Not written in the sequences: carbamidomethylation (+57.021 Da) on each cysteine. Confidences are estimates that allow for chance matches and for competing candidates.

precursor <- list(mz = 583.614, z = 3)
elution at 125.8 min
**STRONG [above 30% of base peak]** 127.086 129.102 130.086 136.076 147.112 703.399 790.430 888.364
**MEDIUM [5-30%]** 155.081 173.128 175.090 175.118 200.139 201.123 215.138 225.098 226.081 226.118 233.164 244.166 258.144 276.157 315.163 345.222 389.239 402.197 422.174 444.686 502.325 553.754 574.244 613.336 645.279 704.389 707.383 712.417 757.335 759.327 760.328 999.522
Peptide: AMSHFANEASSNLLEK
Match confidence: 0.99
Matched intensity: 61%; Backbone bonds with an ion: 10 of 15; Measured neutral mass: 1747.820 Da; Order not shown by the fragments: A1-F5, S11-N12
Fragment annotation: 147.112 y1, 276.157 y2, 389.239 y3, 502.325 y4, 703.399 y6, 790.430 y7, 574.244 b5, 645.279 b6, 759.327 b7, 888.364 b8, 444.686 b8^2, 129.102 y1-H2O, 130.086 y1-NH3, 258.144 y2-H2O, 175.090 a2, 225.098 SH internal, 402.197 SSNL internal

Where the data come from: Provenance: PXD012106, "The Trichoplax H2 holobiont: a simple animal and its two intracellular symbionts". The sample under study is from Trichoplax sp. H2. Recorded for this sample: material: whole animals. Proteolysis was carried out with trypsin. Spectra were acquired by HCD fragmentation; the instrument was Q Exactive.